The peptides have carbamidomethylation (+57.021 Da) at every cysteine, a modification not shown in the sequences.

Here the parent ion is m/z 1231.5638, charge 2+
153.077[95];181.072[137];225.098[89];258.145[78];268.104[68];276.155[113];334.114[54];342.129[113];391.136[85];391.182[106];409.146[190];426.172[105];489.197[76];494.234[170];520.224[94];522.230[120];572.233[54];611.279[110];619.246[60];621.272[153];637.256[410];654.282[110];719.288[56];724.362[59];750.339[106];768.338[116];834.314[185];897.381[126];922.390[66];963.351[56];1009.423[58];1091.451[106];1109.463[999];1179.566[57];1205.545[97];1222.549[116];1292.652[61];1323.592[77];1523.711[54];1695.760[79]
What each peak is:
mz,ion
276.155,y2
391.182,y3
520.224,y4
621.272,y5
768.338,y6
897.381,y7
1109.463,y9
1222.549,y10
1323.592,y11
1523.711,y13
1695.760,y15
181.072,b1
268.104,b2
426.172,b4
654.282,b6
258.145,y2-H2O
1091.451,y9-H2O
153.077,a1
342.129,PDE internal
489.197,PDEF internal
719.288,PDEFTE internal
Likeliest peptide: [Carbamyl]-HSTGIDIGDSLTIPDEFTEDEK
Reliability: 99%
Could also be: none found
Modifications: carbamylation on the N-terminus
Chemical formula: C104H160N26O43
Calculated mass: 2461.1133 Da
Mass error: -0.1 ppm
Share of listed intensity explained: 59%
Order not shown by the fragments: T3-G4, I5-D6, G8-D9, S10-L11, P14-D15, E21-K22

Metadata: The sample was obtained from Homo sapiens. Experimental condition: clinical group: histologically normal; time: adult; material: CD4+ T cells; extract: basic reversed-phase peptide fractionation; method: basic reversed-phase fractionation, LTQ Orbitrap Elite; fraction: 15. Proteins were cut into peptides with trypsin. Fragmentation method: HCD.